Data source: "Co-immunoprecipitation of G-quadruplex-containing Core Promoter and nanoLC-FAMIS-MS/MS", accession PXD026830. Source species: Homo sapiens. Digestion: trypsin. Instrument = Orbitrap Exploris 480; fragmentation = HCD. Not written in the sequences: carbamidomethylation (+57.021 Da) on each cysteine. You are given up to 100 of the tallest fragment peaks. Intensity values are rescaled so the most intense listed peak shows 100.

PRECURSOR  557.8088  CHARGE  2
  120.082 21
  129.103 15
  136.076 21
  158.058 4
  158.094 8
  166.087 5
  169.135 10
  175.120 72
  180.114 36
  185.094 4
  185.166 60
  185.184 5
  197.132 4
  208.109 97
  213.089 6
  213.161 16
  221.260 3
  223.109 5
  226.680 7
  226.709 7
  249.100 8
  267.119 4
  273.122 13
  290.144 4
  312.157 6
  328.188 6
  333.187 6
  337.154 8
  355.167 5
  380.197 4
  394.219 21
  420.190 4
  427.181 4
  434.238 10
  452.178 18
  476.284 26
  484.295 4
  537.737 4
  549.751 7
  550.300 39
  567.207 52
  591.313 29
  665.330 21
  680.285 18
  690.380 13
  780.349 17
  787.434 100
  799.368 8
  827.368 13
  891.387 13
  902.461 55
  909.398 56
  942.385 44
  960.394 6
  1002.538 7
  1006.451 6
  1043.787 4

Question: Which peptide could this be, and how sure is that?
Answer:
  IVDPVDSTLR (confidence 0.99)

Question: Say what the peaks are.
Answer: y_1-NH3 (158.094) | y_1 (175.120) | a_2 (185.166) | b_2 (213.161) | int(VDP) (312.157) | b_3 (328.188) | y_7++ (394.219) | int(DPVD) (427.181) | y_4 (476.284) | y_5 (591.313) | y_6 (690.380) | y_7 (787.434) | y_8 (902.461)

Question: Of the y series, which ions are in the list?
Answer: y1, y4, y5, y6, y7 and y8.

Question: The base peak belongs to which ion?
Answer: m/z 787.434 is assigned as y_7, that is, the last 7 residues (PVDSTLR), charge 1+.